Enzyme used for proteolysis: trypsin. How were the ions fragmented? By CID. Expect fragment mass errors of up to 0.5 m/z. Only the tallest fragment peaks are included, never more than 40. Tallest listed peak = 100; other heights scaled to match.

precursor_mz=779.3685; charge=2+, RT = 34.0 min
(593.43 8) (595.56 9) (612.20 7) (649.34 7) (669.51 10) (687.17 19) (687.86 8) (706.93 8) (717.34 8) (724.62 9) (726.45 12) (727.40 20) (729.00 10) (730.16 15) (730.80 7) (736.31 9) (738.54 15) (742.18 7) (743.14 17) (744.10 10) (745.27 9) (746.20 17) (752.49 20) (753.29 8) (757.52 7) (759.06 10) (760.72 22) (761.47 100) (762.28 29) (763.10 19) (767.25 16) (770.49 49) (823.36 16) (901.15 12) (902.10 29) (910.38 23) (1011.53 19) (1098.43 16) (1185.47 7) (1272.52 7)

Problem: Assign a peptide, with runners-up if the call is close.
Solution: ALTSSSTSSSEMLEK, 99%

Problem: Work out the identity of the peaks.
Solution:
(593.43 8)[y11++] (595.56 9)[none] (612.20 7)[none] (649.34 7)[y5] (669.51 10)[none] (687.17 19)[none] (687.86 8)[none] (706.93 8)[none] (717.34 8)[b8-H2O] (724.62 9)[none] (726.45 12)[none] (727.40 20)[none] (729.00 10)[none] (730.16 15)[none] (730.80 7)[none] (736.31 9)[y6] (738.54 15)[none] (742.18 7)[none] (743.14 17)[none] (744.10 10)[none] (745.27 9)[none] (746.20 17)[none] (752.49 20)[none] (753.29 8)[none] (757.52 7)[none] (759.06 10)[none] (760.72 22)[none] (761.47 100)[none] (762.28 29)[none] (763.10 19)[none] (767.25 16)[none] (770.49 49)[prec-H2O++] (823.36 16)[y7] (901.15 12)[none] (902.10 29)[none] (910.38 23)[y8] (1011.53 19)[y9] (1098.43 16)[y10] (1185.47 7)[y11] (1272.52 7)[y12]

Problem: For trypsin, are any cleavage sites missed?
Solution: Count: 0.